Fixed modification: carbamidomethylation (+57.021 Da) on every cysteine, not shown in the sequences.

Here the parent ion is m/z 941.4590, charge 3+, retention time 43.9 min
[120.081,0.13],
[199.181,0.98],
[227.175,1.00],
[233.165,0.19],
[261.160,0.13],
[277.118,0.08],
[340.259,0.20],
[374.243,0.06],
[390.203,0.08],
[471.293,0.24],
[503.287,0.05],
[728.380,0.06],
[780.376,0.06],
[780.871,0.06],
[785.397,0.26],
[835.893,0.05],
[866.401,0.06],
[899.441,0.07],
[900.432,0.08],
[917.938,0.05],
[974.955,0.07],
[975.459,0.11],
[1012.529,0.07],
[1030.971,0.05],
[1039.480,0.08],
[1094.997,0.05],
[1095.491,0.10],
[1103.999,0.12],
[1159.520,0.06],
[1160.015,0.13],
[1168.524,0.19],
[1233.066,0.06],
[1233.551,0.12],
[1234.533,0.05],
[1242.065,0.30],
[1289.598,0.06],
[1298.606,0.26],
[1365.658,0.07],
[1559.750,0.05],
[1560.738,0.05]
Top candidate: IIIFEQ[Deamidated]ENFQGHSHELNGPCPNLK
Confidence: 0.75
Alternatives: IIIFEQEN[Deamidated]FQGHSHELNGPCPNLK (confidence 0.20)
Species: Bos taurus
Precursor neutral mass: 2821.355 Da
Marked peaks (top candidate):
[120.081,0.13] [F immonium],
[199.181,0.98] [a2],
[227.175,1.00] [b2],
[233.165,0.19] [IF-CO internal],
[261.160,0.13] [IF internal],
[277.118,0.08] [FE internal],
[340.259,0.20] [b3],
[374.243,0.06] [y3],
[390.203,0.08] [IFE internal],
[471.293,0.24] [y4],
[503.287,0.05] [IIFE internal],
[728.380,0.06] [y6],
[780.376,0.06] [y14²⁺],
[780.871,0.06] [y14²⁺ 13C],
[785.397,0.26] [y7],
[835.893,0.05] [y15-NH3²⁺],
[866.401,0.06] [none],
[899.441,0.07] [y8],
[900.432,0.08] [none],
[917.938,0.05] [y16²⁺],
[974.955,0.07] [y17²⁺],
[975.459,0.11] [y17²⁺ 13C],
[1012.529,0.07] [y9],
[1030.971,0.05] [y18-NH3²⁺],
[1039.480,0.08] [y18²⁺],
[1094.997,0.05] [y19-H2O²⁺],
[1095.491,0.10] [y19-NH3²⁺],
[1103.999,0.12] [y19²⁺],
[1159.520,0.06] [y20-H2O²⁺],
[1160.015,0.13] [y20-NH3²⁺],
[1168.524,0.19] [y20²⁺],
[1233.066,0.06] [y21-H2O²⁺],
[1233.551,0.12] [y21-NH3²⁺],
[1234.533,0.05] [none],
[1242.065,0.30] [y21²⁺],
[1289.598,0.06] [y22-H2O²⁺],
[1298.606,0.26] [y22²⁺],
[1365.658,0.07] [y12],
[1559.750,0.05] [y14],
[1560.738,0.05] [none]

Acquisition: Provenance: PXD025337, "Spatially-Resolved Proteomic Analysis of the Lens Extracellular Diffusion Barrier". The specimen is from Bos taurus. Conditions of this sample: material: lens cortex (laser capture microdissected). Protein cleavage by trypsin. Recorded with HCD fragmentation (instrument: Q Exactive Plus).